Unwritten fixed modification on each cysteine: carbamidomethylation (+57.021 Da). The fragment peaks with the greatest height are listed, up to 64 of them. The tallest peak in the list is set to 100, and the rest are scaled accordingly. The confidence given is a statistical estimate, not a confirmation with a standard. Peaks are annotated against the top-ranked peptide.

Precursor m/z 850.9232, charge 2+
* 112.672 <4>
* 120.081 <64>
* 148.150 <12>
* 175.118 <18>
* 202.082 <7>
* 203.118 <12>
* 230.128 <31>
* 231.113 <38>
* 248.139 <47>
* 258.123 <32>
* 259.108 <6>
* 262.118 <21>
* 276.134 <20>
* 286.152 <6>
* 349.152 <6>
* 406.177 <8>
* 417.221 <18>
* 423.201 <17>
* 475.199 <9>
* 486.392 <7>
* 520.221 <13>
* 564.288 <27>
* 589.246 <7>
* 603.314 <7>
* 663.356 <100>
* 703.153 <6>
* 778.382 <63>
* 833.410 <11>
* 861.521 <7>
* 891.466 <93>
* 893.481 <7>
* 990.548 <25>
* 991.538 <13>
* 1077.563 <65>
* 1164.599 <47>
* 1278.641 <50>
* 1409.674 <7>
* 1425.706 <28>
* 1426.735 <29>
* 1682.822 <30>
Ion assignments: {"120.081": "immonium F", "175.118": "y1", "202.082": "int. NS", "248.139": "a2", "258.123": "b2-H2O", "259.108": "b2-NH3", "262.118": "int. FN", "276.134": "b2", "286.152": "y2-NH3", "349.152": "int. FNS", "406.177": "b3-NH3", "417.221": "y3", "423.201": "b3", "520.221": "b4-NH3", "564.288": "y4", "663.356": "y5", "778.382": "y6", "891.466": "y7", "1077.563": "y9", "1164.599": "y10", "1278.641": "y11", "1425.706": "y12"}
Hits:
1. QFFNSSVIDVFNQR | firm, 99%
Chemical formula: C77H113N21O23; Error: +0.0 ppm; Backbone bonds with an ion: 10 of 13; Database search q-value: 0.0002

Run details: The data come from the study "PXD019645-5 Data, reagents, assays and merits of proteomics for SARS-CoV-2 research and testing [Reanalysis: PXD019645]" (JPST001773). Digestion of the proteins employed trypsin. Spectra were acquired on Orbitrap Fusion Lumos.